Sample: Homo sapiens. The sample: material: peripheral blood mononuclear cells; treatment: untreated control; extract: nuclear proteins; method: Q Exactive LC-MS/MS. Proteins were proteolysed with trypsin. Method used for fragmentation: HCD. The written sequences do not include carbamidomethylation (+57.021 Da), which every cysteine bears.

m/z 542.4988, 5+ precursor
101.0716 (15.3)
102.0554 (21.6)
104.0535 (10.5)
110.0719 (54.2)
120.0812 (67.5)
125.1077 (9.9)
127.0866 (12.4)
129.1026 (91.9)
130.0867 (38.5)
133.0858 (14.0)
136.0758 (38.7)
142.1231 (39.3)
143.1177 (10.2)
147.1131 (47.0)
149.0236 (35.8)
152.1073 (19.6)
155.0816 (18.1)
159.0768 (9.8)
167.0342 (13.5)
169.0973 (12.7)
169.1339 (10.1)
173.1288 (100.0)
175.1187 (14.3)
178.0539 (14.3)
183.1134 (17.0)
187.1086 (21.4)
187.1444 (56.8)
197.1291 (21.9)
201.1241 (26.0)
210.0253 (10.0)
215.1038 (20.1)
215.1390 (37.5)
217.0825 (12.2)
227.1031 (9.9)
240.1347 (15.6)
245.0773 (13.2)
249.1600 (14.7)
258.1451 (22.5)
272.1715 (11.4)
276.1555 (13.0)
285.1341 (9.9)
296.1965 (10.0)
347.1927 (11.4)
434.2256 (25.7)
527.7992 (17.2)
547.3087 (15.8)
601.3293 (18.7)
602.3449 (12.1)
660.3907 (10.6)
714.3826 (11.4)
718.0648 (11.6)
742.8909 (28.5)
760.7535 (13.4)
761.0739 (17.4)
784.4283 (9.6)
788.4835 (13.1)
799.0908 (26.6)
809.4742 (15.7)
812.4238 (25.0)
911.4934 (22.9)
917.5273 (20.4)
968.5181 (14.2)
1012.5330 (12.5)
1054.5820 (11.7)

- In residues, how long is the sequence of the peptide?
  The peptide has 25 residues.

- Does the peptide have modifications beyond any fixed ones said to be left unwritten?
  No, none.

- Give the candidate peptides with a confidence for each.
  LTVDEAVRAGLVGPEFHEKLLSAEK
Confidence: 99%
Runners-up: none

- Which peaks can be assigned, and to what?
  147.11 y1+, 276.16 y2+, 347.19 y3+, 434.23 y4+, 547.31 y5+, 660.39 y6+, 788.48 y7+, 917.53 y8+, 1054.58 y9+, 527.80 y9++, 601.33 y10++, 714.38 y12++, 742.89 y13++, 760.75 y21+++, 799.09 y22+++, 215.14 b2+, 1012.53 b10+, 129.10 y1-H2O+, 130.09 y1-NH3+, 258.15 y2-H2O+, 197.13 b2-H2O+, 296.20 b3-H2O+, 187.14 a2+, 127.09 GP-CO internal, 155.08 GP internal, 159.08 SA internal, 173.13 TV-CO internal, 183.11 TV-H2O internal, 187.11 VD-CO internal, 201.12 TV internal, 215.10 VD internal, 217.08 DE-CO internal, 227.10 PE internal, 245.08 DE internal, 285.13 FH internal, 102.06 imm(E), 110.07 imm(H), 120.08 imm(F)